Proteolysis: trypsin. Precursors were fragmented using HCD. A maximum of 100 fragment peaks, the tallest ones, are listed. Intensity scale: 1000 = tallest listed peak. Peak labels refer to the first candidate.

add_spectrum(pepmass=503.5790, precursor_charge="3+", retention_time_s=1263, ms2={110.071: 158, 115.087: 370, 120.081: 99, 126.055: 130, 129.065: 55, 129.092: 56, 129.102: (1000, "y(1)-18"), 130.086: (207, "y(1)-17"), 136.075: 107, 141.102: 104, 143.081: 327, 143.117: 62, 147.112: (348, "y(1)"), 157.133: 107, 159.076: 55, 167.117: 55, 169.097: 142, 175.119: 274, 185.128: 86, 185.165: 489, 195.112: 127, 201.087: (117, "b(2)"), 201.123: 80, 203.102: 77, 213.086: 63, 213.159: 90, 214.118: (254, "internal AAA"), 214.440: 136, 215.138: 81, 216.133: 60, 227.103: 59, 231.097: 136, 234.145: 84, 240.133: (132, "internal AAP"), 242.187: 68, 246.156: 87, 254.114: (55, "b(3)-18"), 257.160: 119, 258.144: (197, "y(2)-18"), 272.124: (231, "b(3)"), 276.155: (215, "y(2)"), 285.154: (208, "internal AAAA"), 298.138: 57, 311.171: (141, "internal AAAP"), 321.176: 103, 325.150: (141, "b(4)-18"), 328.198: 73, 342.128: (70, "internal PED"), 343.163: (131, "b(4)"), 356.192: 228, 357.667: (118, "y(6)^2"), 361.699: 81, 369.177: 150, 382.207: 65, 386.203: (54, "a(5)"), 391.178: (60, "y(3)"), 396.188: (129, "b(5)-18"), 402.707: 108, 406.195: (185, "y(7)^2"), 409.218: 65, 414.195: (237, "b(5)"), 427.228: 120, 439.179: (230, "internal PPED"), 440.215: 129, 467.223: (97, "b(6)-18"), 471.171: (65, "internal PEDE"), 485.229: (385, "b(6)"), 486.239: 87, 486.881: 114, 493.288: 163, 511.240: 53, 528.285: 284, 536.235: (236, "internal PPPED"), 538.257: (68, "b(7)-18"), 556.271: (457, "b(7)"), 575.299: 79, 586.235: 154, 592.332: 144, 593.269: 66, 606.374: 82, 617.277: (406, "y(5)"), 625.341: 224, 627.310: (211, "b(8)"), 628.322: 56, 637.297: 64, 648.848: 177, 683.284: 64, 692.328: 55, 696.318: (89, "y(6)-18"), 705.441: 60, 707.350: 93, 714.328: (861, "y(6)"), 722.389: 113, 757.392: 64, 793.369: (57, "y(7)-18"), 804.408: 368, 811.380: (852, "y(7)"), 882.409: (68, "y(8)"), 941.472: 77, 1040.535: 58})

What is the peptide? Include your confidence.
EAAAAAAAAPPPEDEK (99%)

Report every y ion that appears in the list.
y1, y2, y3, y5, y6, y7 and y8.

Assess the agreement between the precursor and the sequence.
The error is -0.2 ppm, given a calculated m/z of 503.5791.